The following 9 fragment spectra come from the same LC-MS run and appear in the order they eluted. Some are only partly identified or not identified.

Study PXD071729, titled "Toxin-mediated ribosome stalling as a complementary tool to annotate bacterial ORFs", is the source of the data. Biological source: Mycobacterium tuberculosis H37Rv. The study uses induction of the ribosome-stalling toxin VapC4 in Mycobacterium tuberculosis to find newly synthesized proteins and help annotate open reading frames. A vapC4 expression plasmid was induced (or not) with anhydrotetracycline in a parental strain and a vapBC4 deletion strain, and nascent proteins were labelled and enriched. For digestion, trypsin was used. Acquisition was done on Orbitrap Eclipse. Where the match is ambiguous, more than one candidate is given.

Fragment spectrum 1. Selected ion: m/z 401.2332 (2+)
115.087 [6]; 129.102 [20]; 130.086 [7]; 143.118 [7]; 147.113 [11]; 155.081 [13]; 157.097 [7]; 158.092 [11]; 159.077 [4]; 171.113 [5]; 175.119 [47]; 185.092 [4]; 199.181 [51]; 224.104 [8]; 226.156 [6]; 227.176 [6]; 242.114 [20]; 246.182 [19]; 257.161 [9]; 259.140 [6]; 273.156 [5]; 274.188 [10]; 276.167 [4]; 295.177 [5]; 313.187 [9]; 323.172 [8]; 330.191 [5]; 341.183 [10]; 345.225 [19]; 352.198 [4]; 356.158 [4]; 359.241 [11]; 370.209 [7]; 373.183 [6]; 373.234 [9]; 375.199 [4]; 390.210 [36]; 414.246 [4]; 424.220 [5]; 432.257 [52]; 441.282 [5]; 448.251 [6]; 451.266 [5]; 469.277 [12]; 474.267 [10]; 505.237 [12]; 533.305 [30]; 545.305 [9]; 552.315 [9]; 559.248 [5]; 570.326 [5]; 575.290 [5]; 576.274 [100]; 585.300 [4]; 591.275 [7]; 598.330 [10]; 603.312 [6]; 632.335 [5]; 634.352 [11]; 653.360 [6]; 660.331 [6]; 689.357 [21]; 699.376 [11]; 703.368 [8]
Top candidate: KAGAAIDR
Est. probability: 55%
Runners-up: another sequence or form (45%)
Fragment matches: [(175.119, "y1"), (158.092, "y1-NH3"), (474.267, "y4"), (257.161, "b3"), (545.305, "y5"), (273.156, "y5++"), (585.300, "y6-NH3")]
Further peaks fit a co-eluting peptide: KPGSVTTTSAVR, charge 3, m/z 401.90; its peaks: b2 226.156, y2 274.188, y3 345.225, b4 370.209, y4 432.257, b5 469.277, y5 533.305, b6 570.326, y6 634.352

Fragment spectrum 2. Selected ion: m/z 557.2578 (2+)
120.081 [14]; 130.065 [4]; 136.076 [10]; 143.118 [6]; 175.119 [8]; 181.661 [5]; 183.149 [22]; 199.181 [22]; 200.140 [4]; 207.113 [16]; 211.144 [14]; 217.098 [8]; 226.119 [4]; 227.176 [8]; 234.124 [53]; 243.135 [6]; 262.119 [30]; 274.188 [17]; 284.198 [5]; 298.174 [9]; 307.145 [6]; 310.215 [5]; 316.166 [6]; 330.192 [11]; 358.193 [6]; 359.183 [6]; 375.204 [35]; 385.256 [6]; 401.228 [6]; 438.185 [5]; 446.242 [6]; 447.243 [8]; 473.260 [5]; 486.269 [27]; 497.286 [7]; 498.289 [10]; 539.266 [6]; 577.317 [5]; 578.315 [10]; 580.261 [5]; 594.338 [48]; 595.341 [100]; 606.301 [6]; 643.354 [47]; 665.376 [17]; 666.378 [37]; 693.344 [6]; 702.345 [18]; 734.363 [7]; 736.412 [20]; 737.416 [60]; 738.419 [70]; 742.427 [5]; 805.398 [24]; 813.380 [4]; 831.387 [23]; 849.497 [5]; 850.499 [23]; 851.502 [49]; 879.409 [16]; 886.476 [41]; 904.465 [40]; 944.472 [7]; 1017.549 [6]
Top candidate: AYGELAAMC(+57.02)K
Est. probability: 90%
Fragment matches: [(207.113, "a2"), (879.409, "y8"), (136.076, "Imm-Y"), (217.098, "b2-H2O"), (693.344, "y6"), (307.145, "y2"), (580.261, "y5"), (438.185, "y3")]
Further peaks fit a co-eluting peptide: NFLAAPPPQR, charge 2, m/z 555.81; its peaks: y1 175.119, b2 262.119, b3 375.204, b4 446.242, y4 497.286, y5 594.338, y6 665.376, y7 736.412, y8 849.497

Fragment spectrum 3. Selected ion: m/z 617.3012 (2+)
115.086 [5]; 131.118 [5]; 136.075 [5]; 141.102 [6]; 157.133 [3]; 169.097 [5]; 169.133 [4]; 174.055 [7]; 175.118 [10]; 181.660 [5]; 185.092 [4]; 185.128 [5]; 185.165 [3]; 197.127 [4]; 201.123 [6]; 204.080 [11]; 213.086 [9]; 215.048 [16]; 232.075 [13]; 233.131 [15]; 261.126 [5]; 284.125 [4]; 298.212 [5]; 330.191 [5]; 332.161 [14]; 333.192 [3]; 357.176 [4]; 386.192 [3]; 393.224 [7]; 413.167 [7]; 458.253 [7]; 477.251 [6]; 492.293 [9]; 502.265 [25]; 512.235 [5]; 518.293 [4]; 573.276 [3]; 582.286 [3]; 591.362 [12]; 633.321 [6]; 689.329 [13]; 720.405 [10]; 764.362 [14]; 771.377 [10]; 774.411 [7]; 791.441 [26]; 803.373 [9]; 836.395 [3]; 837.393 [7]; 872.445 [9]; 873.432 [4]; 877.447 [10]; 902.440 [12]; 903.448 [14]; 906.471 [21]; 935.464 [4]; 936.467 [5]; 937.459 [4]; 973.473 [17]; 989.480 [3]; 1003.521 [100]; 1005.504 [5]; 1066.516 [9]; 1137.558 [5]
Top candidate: M(+15.99)ITTPTDWPR
Est. probability: 90%
Fragment matches: [(973.473, "y8"), (233.131, "a2"), (175.118, "y1"), (771.377, "y6"), (458.253, "y3"), (261.126, "b2"), (197.127, "b2-CH4SO"), (386.192, "y6++"), (573.276, "y4")]
Further peaks fit a co-eluting peptide: VEQLMDTELR, charge 2, m/z 617.31; its peaks: b3 357.176, y4 518.293, y5 633.321, y6 764.362, y7 877.447, y8 1005.504

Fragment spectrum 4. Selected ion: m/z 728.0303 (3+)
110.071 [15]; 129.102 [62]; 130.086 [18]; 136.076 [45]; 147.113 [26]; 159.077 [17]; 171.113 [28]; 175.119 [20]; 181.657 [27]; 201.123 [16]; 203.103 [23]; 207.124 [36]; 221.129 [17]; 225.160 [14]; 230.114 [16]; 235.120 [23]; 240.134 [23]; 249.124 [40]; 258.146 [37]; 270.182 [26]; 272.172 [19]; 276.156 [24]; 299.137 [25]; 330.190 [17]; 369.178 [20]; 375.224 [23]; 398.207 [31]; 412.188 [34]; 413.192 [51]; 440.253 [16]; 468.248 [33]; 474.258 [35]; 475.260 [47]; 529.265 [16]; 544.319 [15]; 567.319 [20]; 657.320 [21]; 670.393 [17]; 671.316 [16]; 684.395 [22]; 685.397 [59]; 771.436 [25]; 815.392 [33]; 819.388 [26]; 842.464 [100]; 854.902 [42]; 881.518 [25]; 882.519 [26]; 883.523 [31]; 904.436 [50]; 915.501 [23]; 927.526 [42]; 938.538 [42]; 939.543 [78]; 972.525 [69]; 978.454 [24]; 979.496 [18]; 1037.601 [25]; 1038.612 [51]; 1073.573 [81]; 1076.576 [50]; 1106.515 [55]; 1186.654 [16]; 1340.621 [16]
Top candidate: KGVEDAGGTYQPHPAEAVVEK
Est. probability: 99%
Fragment matches: [(842.464, "y8"), (129.102, "y1-H2O"), (1106.515, "b11"), (1076.576, "y10"), (904.436, "b18++"), (136.076, "Imm-Y"), (854.902, "b17++"), (258.146, "y2-H2O"), (468.248, "internal PAEAV"), (815.392, "b9"), (270.182, "internal AVV"), (819.388, "b16++"), (147.113, "y1"), (978.454, "b10"), (276.156, "y2"), (375.224, "y3"), (657.320, "b7"), (567.319, "internal PAEAVV"), (369.178, "internal PAEA"), (130.086, "y1-NH3"), (1340.621, "b13"), (529.265, "b5"), (110.071, "Imm-H")]

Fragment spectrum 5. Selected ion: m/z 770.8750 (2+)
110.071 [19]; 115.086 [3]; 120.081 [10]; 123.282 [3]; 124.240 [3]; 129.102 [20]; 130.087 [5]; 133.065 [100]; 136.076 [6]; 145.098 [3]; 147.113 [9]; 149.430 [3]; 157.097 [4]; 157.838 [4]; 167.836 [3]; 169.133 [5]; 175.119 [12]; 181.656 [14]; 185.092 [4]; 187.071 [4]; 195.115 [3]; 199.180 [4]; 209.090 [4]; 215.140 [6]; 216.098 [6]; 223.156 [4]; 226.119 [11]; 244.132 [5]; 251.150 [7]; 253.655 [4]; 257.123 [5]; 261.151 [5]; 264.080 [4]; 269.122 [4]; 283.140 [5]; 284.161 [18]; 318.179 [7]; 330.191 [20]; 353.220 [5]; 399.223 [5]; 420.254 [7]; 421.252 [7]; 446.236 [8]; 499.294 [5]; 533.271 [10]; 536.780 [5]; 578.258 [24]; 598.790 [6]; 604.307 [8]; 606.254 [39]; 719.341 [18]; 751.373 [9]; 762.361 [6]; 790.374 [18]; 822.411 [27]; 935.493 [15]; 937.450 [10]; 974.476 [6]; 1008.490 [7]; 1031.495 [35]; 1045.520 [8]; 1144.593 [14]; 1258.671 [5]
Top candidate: (-17.03)-QEDLHLAFASGAGNK
Est. probability: 99%
Fragment matches: [(606.254, "b5"), (822.411, "y9"), (578.258, "a5"), (129.102, "y1-H2O"), (110.071, "Imm-H"), (719.341, "b6"), (790.374, "b7"), (935.493, "y10"), (120.081, "Imm-F"), (533.271, "y6"), (937.450, "b8"), (147.113, "y1"), (751.373, "y8"), (604.307, "y7"), (446.236, "y5"), (1008.490, "b9"), (318.179, "y3"), (762.361, "parent-NH3++"), (216.098, "internal ASG"), (261.151, "y2"), (536.780, "y11++"), (130.087, "y1-NH3"), (244.132, "y2-NH3")]

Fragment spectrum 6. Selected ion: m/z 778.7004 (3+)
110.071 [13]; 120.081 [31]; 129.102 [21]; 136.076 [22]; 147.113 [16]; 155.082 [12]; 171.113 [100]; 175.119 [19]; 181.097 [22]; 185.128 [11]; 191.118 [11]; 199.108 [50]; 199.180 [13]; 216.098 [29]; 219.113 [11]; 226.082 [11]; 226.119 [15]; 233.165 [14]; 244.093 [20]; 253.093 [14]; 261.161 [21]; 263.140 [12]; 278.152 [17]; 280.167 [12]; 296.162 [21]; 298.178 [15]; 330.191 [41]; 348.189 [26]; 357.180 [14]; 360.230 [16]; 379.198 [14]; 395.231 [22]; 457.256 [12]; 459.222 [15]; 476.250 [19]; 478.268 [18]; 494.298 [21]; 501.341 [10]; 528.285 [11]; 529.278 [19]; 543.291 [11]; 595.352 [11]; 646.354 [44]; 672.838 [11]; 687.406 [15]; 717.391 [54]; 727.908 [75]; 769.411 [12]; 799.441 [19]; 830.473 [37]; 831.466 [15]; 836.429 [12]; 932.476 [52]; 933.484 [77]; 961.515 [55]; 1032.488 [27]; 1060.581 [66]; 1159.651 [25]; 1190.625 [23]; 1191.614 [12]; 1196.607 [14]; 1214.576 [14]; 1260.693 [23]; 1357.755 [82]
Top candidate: NELSQISYGQSGGPLDC(+57.02)HLMK
Est. probability: 90%
Fragment matches: [(216.098, "a2"), (136.076, "Imm-Y"), (129.102, "y1-H2O"), (244.093, "b2"), (278.152, "y2"), (147.113, "y1"), (357.180, "b3"), (1214.576, "y11"), (110.071, "Imm-H"), (226.082, "b2-H2O")]
Further peaks fit a co-eluting peptide: TPPTVVMLAGLQGSGK, charge 2, m/z 778.43; its peaks: b2 199.108, b3 296.162, y4 348.189, y5 476.250, y7 646.354, y8 717.391, y9 830.473, y10 961.515, y11 1060.581, y12 1159.651, y13 1260.693, y14 1357.755

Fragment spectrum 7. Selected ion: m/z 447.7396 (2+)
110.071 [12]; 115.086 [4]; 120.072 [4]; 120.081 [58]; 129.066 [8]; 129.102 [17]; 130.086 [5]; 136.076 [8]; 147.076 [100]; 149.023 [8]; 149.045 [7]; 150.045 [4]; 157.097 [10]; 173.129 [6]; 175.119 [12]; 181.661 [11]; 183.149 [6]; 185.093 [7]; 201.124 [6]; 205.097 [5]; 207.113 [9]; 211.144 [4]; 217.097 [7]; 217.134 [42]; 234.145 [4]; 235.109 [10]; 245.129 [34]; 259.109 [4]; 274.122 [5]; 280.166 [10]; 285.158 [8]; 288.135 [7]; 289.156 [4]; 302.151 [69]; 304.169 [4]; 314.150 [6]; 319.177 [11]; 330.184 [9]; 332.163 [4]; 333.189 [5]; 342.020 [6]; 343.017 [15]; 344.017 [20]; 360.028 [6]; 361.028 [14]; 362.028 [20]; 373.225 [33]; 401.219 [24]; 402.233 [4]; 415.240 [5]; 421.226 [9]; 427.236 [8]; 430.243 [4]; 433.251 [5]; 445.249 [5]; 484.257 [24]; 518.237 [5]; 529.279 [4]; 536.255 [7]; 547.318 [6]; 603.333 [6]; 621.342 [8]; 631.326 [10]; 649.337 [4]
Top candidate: FSLPFGVGA
Est. probability: 95%
Fragment matches: [(147.076, "y2"), (302.151, "internal PFG"), (120.081, "Imm-F"), (401.219, "internal PFGV"), (631.326, "b6-H2O"), (235.109, "b2"), (330.184, "b3-H2O"), (207.113, "a2"), (427.236, "b4-H2O"), (129.066, "y2-H2O"), (285.158, "y4-H2O"), (621.342, "a6"), (217.097, "b2-H2O"), (445.249, "b4"), (649.337, "b6")]

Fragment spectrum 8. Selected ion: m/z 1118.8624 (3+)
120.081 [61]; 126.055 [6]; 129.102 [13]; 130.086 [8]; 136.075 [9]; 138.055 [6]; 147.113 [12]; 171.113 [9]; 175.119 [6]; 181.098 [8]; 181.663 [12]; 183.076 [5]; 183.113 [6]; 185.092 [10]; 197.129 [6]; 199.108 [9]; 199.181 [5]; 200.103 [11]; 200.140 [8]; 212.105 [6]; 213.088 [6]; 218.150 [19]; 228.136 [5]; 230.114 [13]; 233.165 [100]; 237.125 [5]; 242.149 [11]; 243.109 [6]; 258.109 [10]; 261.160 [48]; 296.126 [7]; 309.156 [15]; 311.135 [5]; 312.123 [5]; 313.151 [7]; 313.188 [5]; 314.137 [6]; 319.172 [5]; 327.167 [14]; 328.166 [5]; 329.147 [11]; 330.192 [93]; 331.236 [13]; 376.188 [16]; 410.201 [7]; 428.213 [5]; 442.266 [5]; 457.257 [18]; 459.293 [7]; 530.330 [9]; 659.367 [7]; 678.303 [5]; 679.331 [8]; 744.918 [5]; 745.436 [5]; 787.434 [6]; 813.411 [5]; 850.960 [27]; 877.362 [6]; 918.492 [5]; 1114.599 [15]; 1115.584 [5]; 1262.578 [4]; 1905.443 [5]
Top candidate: LFLDPTQTYSC(+57.02)AYFERDDMTLQEAQIAK
Est. probability: 90%
Fragment matches: [(233.165, "a2"), (330.192, "y6++"), (120.081, "Imm-F"), (261.160, "b2"), (218.150, "y2"), (376.188, "internal FLD"), (1114.599, "y10-H2O"), (309.156, "internal PTQ-H2O"), (327.167, "internal PTQ"), (129.102, "y1-H2O"), (331.236, "y3"), (230.114, "internal TQ"), (147.113, "y1"), (200.103, "internal AQ"), (329.147, "internal QEA"), (242.149, "internal LQ"), (185.092, "internal DP-CO"), (258.109, "internal QE"), (171.113, "internal PT-CO"), (199.108, "internal PT"), (530.330, "y5"), (136.075, "Imm-Y"), (181.098, "internal PT-H2O"), (130.086, "y1-NH3"), (200.140, "y2-H2O"), (659.367, "y6"), (459.293, "y4"), (296.126, "internal DPT-H2O"), (787.434, "y7"), (212.105, "internal TQ-H2O"), (314.137, "internal DPT"), (213.088, "internal DP"), (442.266, "y4-NH3"), (1115.584, "y10-NH3"), (311.135, "internal QEA-H2O"), (313.188, "internal AQI"), (428.213, "internal PTQT")]

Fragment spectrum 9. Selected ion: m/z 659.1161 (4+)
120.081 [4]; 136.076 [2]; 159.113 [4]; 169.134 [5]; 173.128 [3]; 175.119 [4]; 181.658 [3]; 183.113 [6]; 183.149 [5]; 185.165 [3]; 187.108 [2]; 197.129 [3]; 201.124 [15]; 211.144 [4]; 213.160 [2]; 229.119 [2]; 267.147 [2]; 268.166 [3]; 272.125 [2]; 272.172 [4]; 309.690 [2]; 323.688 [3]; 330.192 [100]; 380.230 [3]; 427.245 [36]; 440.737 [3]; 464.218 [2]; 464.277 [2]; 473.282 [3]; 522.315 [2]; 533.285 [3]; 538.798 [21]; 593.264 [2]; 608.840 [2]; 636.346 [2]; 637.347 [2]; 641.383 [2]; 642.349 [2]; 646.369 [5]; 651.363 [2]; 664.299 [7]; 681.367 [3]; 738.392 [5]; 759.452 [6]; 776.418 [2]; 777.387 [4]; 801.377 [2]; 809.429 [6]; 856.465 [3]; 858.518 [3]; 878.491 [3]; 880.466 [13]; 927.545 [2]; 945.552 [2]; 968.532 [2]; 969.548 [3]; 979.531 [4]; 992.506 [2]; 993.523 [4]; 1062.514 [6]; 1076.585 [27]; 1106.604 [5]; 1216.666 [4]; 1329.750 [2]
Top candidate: EVPGVAHALLVSVDGLPVAASEHLPR
Est. probability: 90%
Fragment matches: [(1076.585, "y10"), (538.798, "y10++"), (201.124, "a2"), (880.466, "y8"), (809.429, "y7"), (738.392, "y6"), (272.172, "y2"), (175.119, "y1"), (979.531, "y9"), (440.737, "y8++"), (856.465, "b9-H2O"), (533.285, "internal PGVAHA"), (268.166, "internal GLP"), (878.491, "parent+++"), (969.548, "b10-H2O"), (681.367, "y13++"), (522.315, "y4"), (229.119, "b2"), (272.125, "internal VDG"), (651.363, "y5")]